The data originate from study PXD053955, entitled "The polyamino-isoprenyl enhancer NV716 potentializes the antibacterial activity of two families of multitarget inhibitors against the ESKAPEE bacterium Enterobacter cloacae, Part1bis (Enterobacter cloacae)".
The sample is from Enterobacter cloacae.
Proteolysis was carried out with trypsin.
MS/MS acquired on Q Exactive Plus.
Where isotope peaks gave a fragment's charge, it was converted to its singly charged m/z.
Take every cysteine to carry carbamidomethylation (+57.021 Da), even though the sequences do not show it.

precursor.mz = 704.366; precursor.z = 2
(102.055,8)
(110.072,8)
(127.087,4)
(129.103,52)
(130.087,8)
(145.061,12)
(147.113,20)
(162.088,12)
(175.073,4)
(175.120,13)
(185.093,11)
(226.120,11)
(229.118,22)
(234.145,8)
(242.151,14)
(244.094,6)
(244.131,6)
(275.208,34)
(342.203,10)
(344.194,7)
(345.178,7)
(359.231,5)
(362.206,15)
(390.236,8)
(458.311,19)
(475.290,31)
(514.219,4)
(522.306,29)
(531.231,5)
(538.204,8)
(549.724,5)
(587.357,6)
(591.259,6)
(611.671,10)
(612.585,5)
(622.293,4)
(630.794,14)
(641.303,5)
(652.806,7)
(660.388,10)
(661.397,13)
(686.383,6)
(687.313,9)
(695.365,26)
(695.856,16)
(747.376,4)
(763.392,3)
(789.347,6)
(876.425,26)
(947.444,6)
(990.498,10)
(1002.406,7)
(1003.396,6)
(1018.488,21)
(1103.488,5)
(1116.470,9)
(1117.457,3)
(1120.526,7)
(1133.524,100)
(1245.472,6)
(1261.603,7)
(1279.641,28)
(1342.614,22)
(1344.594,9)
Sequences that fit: {"RVYGAEAEAADKK": "99%"}
Modifications: none; Calculated monoisotopic mass: 1406.7154 Da; Explained intensity: 42%; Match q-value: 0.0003; Order not shown by the fragments: R1-A7
Ion assignments: 147.11 y1; 275.21 y2; 390.24 y3; 747.38 b7; 876.43 b8; 947.44 b9; 1018.49 b10; 1133.52 b11; 1261.60 b12; 129.10 y1-H2O; 130.09 y1-NH3; 990.50 a10; 695.37 precursor-H2O^2+; 695.86 precursor-NH3^2+; 102.06 immonium E